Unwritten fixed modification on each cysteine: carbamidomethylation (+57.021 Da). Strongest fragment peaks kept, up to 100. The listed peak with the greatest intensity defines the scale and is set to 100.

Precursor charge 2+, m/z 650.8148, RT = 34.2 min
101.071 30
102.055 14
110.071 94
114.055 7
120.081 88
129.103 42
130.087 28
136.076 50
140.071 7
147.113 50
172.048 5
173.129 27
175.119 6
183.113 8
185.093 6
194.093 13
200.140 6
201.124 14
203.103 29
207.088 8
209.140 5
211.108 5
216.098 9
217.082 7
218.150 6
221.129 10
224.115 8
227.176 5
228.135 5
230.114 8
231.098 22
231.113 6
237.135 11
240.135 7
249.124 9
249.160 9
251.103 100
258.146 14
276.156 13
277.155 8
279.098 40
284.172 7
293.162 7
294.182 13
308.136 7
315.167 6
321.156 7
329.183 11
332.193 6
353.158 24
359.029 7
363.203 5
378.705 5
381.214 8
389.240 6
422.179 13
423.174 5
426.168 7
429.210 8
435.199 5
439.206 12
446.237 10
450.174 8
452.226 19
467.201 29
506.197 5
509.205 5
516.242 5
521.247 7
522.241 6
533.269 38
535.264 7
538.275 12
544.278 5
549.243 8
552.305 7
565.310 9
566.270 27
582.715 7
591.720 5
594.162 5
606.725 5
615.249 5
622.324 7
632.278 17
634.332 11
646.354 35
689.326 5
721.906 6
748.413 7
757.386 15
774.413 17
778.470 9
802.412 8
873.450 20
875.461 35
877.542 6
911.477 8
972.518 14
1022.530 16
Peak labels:
| m/z | ion |
|---|---|
| 147.11 | y1 |
| 218.15 | y2 |
| 332.19 | y3 |
| 446.24 | y4 |
| 533.27 | y5 |
| 646.35 | y6 |
| 774.41 | y7 |
| 875.46 | y8 |
| 1022.53 | y9 |
| 279.10 | b2 |
| 426.17 | b3 |
| 129.10 | y1-H2O |
| 130.09 | y1-NH3 |
| 200.14 | y2-H2O |
| 201.12 | y2-NH3 |
| 315.17 | y3-NH3 |
| 429.21 | y4-NH3 |
| 516.24 | y5-NH3 |
| 757.39 | y7-NH3 |
| 378.71 | y7-H2O^2 |
| 509.21 | b4-H2O |
| 251.10 | a2 |
| 329.18 | int. QLS |
| 101.07 | immonium Q |
| 120.08 | immonium F |
| 136.08 | immonium Y |
Putative peptide: DYFTQLSNNAK [99%]
Modifications: none | Chemical formula: C57H85N15O20 | Theoretical neutral mass: 1299.6095 Da | Mass error: +4.2 ppm | Share of listed intensity explained: 45% | Cleavages seen: 9 of 10 | Organism: Mus musculus | Cleavage: one end was not made by the enzyme

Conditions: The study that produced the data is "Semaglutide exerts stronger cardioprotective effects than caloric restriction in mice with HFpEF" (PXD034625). The biological source of the sample is Mus musculus. Recorded for this sample: material: blood plasma. Proteolytic enzyme: trypsin. The data were collected using HCD fragmentation.